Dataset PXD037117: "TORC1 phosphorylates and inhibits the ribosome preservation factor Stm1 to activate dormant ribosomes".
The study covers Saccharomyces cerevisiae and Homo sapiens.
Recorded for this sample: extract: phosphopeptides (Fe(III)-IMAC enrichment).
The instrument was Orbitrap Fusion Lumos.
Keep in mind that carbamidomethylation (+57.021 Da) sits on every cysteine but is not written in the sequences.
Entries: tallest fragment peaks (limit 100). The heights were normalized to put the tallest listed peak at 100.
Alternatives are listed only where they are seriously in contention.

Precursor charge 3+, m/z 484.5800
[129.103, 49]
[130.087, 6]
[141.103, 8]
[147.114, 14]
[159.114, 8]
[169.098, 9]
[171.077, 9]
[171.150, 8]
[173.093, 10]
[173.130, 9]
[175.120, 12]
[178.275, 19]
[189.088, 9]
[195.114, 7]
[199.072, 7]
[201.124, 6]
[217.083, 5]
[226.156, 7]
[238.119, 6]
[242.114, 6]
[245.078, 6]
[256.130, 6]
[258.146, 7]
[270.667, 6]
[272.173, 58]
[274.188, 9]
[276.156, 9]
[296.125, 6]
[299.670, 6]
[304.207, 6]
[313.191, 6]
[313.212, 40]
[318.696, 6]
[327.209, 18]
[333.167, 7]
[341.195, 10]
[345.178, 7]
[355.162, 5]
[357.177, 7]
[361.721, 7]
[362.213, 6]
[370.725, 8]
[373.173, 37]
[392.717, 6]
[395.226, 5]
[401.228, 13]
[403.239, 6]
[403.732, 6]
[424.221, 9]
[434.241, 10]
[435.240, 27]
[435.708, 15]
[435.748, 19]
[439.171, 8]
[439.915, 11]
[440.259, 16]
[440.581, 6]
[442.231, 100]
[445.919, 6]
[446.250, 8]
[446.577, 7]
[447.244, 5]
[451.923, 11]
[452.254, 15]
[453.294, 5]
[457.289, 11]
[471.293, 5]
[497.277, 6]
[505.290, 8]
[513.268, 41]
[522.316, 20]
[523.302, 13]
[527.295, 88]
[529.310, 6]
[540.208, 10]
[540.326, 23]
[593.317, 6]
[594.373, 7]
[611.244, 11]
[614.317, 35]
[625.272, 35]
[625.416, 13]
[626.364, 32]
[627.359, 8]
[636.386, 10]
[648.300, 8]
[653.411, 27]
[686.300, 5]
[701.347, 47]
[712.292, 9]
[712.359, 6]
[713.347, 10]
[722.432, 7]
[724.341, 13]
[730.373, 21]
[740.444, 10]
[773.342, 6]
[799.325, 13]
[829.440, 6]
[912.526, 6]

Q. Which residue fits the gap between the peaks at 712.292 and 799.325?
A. The interval measures 87.033 and matches serine (S), residue mass 87.032.

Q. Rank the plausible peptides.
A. KRPASLSTAPS(+79.97)EK (99%)

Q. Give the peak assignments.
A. y1-H2O at 129.103, y1-NH3 at 130.087, y1 at 147.114, y3-H3PO4^2 at 173.093, int. PAS-H2O at 238.119, int. PAS at 256.130, y2-H2O at 258.146, b5^2 at 270.667, y2 at 276.156, b6-NH3^2 at 318.696, b6^2 at 327.209, y3-H3PO4 at 345.178, int. STAP at 357.177, b7-H2O^2 at 361.721, b7-NH3^2 at 362.213, b7^2 at 370.725, y4-H3PO4 at 442.231, parent-H3PO4^3 at 451.923, parent-H3PO4^3 iso1 at 452.254, b4 at 453.294, b10^2 at 505.290, y5-H3PO4 at 513.268, b5-H2O at 522.316, b5-NH3 at 523.302, y4 at 540.208, b5 at 540.326, y5 at 611.244, y6-H3PO4 at 614.317, a6 at 625.416, b6-NH3 at 636.386, b6 at 653.411, y7-H3PO4 at 701.347, y6 at 712.292, b7-H2O at 722.432, b7 at 740.444, y7 at 799.325, b9 at 912.526

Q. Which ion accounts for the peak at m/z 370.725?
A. m/z 370.725 is assigned as b7^2, that is, the first 7 residues (KRPASLS), charge 2+.

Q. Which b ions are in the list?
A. b4, b5, b6, b7, b9 and b10.